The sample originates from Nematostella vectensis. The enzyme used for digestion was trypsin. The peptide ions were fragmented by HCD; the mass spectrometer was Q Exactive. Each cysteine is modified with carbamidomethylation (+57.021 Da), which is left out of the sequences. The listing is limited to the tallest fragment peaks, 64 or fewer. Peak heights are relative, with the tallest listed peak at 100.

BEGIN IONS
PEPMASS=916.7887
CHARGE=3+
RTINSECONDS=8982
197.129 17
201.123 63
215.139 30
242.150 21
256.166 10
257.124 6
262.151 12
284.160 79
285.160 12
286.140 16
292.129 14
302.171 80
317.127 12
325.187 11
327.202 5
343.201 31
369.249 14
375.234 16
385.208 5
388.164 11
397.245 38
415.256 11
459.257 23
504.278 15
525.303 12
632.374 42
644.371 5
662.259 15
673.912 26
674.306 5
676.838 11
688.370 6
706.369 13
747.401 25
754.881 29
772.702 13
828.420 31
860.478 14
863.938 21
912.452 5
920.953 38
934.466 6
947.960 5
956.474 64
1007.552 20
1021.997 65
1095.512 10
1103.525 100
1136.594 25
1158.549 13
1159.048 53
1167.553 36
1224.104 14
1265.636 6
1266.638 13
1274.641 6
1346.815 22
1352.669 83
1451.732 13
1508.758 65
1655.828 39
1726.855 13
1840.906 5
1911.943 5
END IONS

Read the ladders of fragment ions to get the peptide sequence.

The precursor ion at m/z 916.7887 carries charge 3+, so its neutral mass is 2747.344 Da.

y series read C-terminus first; origin at water plus a proton (19.018):
y2 262.151: +243.133 = maybe D + K, or R + S; order not shown
y3 375.234: +113.083 = L/I
y4 504.278: +129.044 = E
y5 632.374: +128.096 = K
y6 747.401: +115.027 = D
y7 860.478: +113.077 = L/I
y8 1007.552: +147.074 = F
y9 1136.594: +129.042 = E
y10 1265.636: +129.042 = E
y11 1352.669: +87.033 = S
y12 1451.732: +99.063 = V
y13 1508.758: +57.026 = G
y14 1655.828: +147.070 = F
y15 1726.855: +71.027 = A
y16 1840.906: +114.051 = N
y17 1911.943: +71.037 = A
From the last y ion up to MH+: 836.41 = an open gap

b series, N-terminal residue first, counted from a proton (1.007):
b2 201.123: +200.116 = maybe L/I + S, or T + V; order not shown
b3 302.171: +101.048 = T
b4 415.256: +113.085 = L/I
b6 706.369: +291.113 = maybe Q + Y; order not shown

b 706.369 plus y 1911.943 differs from the neutral mass plus two protons by 131.05 = M

Partial sequence: [gap 200.116]TL[gap 291.113]MANAFGVSEEFLDKEL[gap 243.133]. Each L may be isoleucine.

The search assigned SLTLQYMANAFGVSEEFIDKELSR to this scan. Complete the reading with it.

200.116 Da is SL, whose residues add up to 200.116.
291.113 Da is QY, whose residues add up to 291.122.
243.133 Da is SR, whose residues add up to 243.133.
The peptide's calculated mass is 2747.348 Da.

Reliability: confident, 99%
Fragment ions: 262.151 is y2 | 375.234 is y3 | 504.278 is y4 | 632.374 is y5 | 747.401 is y6 | 860.478 is y7 | 1007.552 is y8 | 1136.594 is y9 | 1265.636 is y10 | 1352.669 is y11 | 676.838 is y11(2+) | 1451.732 is y12 | 1508.758 is y13 | 754.881 is y13(2+) | 1655.828 is y14 | 828.420 is y14(2+) | 1726.855 is y15 | 863.938 is y15(2+) | 1840.906 is y16 | 920.953 is y16(2+) | 1911.943 is y17 | 956.474 is y17(2+) | 1021.997 is y18(2+) | 1103.525 is y19(2+) | 1167.553 is y20(2+) | 1224.104 is y21(2+) | 201.123 is b2 | 302.171 is b3 | 415.256 is b4 | 706.369 is b6 | 912.452 is y16-NH3(2+) | 947.960 is y17-NH3(2+) | 1158.549 is y20-H2O(2+) | 1159.048 is y20-NH3(2+) | 284.160 is b3-H2O | 397.245 is b4-H2O | 525.303 is b5-H2O | 688.370 is b6-H2O | 197.129 is int(LT-H2O) | 215.139 is int(LT) | 242.150 is int(LQ) | 257.124 is int(ANA) | 292.129 is int(QY) | 317.127 is int(MAN) | 388.164 is int(MANA)